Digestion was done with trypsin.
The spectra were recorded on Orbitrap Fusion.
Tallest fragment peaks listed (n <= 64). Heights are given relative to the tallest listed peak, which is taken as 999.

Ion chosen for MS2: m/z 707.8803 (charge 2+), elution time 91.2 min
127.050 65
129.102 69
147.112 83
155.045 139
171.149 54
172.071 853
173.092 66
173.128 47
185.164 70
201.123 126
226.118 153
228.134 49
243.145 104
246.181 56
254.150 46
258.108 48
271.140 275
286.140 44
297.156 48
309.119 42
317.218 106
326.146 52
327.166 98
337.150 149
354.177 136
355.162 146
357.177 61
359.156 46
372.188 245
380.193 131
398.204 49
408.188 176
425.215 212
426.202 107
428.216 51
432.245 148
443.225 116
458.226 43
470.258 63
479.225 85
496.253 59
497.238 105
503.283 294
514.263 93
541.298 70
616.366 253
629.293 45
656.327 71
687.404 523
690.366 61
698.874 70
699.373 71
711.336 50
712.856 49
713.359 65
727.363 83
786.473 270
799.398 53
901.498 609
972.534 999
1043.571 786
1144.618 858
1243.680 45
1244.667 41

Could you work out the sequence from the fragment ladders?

With m/z 707.8803 and charge 2+, the precursor has a neutral mass of 1413.746 Da.

y series | from C-terminus | start H2O + H+ (19.018):
y1 147.112: +128.094 = K
y2 246.181: +99.069 = V
y3 317.218: +71.037 = A
y4 432.245: +115.027 = D
y5 503.283: +71.038 = A
y6 616.366: +113.083 = L/I
y7 687.404: +71.038 = A
y8 786.473: +99.069 = V
y9 901.498: +115.025 = D
y10 972.534: +71.036 = A
y11 1043.571: +71.037 = A
y12 1144.618: +101.047 = T
y13 1243.680: +99.062 = V
Gap from the last y ion to MH+: 171.07 = a mass that would fit G + N

The b-ion series, read from the N-terminus, with a start of 1.007 (one proton):
b2 172.071: +171.064 = a mass that would fit G + N
b3 271.140: +99.069 = V
b4 372.188: +101.048 = T
b5 443.225: +71.037 = A
b6 514.263: +71.038 = A
b7 629.293: +115.030 = D
b9 799.398: +170.105 = a mass that would fit A + V, or G + L/I

The steps fix [171.064]VTAADVALADAVK, where a mass stands for residues that they leave open. Any L could be I.

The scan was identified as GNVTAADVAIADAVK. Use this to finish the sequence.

- GN: calculated 171.064, observed 171.064
Peptide mass: 1413.746 Da (calculated).

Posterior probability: 0.99
Peak labels: 147.11 y1; 246.18 y2; 317.22 y3; 432.25 y4; 503.28 y5; 616.37 y6; 687.40 y7; 786.47 y8; 901.50 y9; 972.53 y10; 1043.57 y11; 1144.62 y12; 1243.68 y13; 172.07 b2; 271.14 b3; 372.19 b4; 443.23 b5; 514.26 b6; 629.29 b7; 799.40 b9; 129.10 y1-H2O; 155.05 b2-NH3; 354.18 b4-H2O; 355.16 b4-NH3; 425.22 b5-H2O; 426.20 b5-NH3; 496.25 b6-H2O; 497.24 b6-NH3; 711.34 b8-NH3; 243.15 a3; 698.87 parent-H2O^2+; 699.37 parent-NH3^2+; 173.09 int TA; 173.13 int VT-CO; 201.12 int VT; 258.11 int AAD; 286.14 int ADV; 357.18 int AADV; 359.16 int TAAD